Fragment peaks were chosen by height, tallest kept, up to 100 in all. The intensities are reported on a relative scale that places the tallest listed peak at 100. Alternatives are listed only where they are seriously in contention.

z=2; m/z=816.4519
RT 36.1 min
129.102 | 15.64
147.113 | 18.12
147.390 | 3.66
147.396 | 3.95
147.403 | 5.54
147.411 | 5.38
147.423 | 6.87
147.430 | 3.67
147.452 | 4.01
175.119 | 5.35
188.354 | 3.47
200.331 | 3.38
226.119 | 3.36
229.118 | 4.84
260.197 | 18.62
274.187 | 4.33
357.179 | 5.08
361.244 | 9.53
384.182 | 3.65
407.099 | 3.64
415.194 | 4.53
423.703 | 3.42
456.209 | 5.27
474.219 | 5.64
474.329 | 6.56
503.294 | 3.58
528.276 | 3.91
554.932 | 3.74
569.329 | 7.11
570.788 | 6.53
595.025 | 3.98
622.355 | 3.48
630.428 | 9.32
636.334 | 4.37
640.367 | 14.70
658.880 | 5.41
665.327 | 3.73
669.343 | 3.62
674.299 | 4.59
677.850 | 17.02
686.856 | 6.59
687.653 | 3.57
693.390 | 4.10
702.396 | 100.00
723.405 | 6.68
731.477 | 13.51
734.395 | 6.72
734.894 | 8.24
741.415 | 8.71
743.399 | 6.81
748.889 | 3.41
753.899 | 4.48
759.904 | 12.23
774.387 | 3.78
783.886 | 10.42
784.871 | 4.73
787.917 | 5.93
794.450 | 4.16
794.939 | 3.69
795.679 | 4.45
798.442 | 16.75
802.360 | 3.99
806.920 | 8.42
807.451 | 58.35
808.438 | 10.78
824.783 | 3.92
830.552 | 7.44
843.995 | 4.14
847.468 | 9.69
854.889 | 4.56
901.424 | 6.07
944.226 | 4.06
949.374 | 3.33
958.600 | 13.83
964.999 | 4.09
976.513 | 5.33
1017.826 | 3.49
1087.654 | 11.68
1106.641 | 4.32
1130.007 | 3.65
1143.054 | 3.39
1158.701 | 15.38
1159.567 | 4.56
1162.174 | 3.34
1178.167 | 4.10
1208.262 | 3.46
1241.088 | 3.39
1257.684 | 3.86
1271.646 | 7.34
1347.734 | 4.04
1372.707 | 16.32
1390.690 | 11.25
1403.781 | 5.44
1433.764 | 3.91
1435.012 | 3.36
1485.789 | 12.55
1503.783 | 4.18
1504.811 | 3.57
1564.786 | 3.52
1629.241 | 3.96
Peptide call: LDSSAAEQVTRLTLK
Match probability: 0.99
Not ruled out: -
Elemental formula: C69H122N20O25; Calculated monoisotopic mass: 1630.8890 Da; Backbone bonds with an ion: 13 of 14; Measured neutral mass: 1630.889 Da; Stretches of unproven order: S4-A5
Peak identities: [(147.113, "y1 +K"), (260.197, "y2 +L"), (361.244, "y3 +T"), (474.329, "y4 +L"), (630.428, "y5 +R"), (731.477, "y6 +T"), (830.552, "y7 +V"), (958.600, "y8 +Q"), (1087.654, "y9 +E"), (658.880, "y12^2 +SAA"), (1403.781, "y13 +S"), (702.396, "y13^2"), (759.904, "y14^2 +D"), (229.118, "b2 +LD"), (474.219, "b5 +SSA"), (674.299, "b7 +AE"), (802.360, "b8 +Q"), (901.424, "b9 +V"), (636.334, "b12^2 +TRL"), (1372.707, "b13 +T"), (686.856, "b13^2"), (1485.789, "b14 +L"), (743.399, "b14^2"), (129.102, "y1-18"), (693.390, "y13-18^2"), (456.209, "b5-18"), (570.788, "b11-18^2"), (677.850, "b13-18^2"), (734.395, "b14-18^2"), (807.451, "parent-18^2"), (357.179, "internal EQV"), (734.894, "b14-18^2 M+1")]

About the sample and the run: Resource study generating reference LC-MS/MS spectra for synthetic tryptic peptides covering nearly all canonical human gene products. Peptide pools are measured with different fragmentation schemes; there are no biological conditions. The sample: run type: standard. The spectra were recorded with HCD fragmentation. No biological sample was used; the peptides were synthesised.